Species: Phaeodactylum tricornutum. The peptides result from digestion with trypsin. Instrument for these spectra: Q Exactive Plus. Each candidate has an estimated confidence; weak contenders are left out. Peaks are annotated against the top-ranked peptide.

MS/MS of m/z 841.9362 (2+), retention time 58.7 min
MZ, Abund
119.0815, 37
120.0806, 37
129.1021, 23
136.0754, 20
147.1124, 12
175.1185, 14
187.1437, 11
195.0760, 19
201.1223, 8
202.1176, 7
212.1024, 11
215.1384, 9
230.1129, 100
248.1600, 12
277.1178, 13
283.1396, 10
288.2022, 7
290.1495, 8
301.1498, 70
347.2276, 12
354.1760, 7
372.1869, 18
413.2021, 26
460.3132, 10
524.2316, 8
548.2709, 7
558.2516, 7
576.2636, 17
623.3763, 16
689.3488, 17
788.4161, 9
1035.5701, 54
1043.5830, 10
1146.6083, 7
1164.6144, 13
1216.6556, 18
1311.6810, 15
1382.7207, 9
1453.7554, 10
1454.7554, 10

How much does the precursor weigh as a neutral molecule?
1681.858 Da, from (m/z − 1.00728) × 2.

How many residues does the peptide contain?
15 residues.

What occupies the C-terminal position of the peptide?
Lysine, K.

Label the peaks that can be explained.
[(147.1124, "y1 +K"), (248.1600, "y2 +T"), (347.2276, "y3 +V"), (460.3132, "y4 +I"), (623.3763, "y5 +Y"), (1035.5701, "y9"), (1164.6144, "y10 +E"), (1311.6810, "y11 +F"), (1382.7207, "y12 +A"), (1453.7554, "y13 +A"), (230.1129, "b2 +TQ"), (301.1498, "b3 +A"), (372.1869, "b4 +A"), (129.1021, "y1-H2O"), (1146.6083, "y10-H2O"), (212.1024, "b2-H2O"), (283.1396, "b3-H2O"), (354.1760, "b4-H2O"), (202.1176, "a2"), (201.1223, "int(SL)"), (277.1178, "int(FE)"), (290.1495, "int(AAF)"), (413.2021, "int(PSLD)"), (576.2636, "int(PSLDY)"), (689.3488, "int(PSLDYI)"), (120.0806, "immonium F"), (136.0754, "immonium Y"), (1454.7554, "y13 13C")]

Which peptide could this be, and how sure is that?
1) TQAAFEPSLDYIVTK (confident)

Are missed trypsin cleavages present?
The peptide contains none.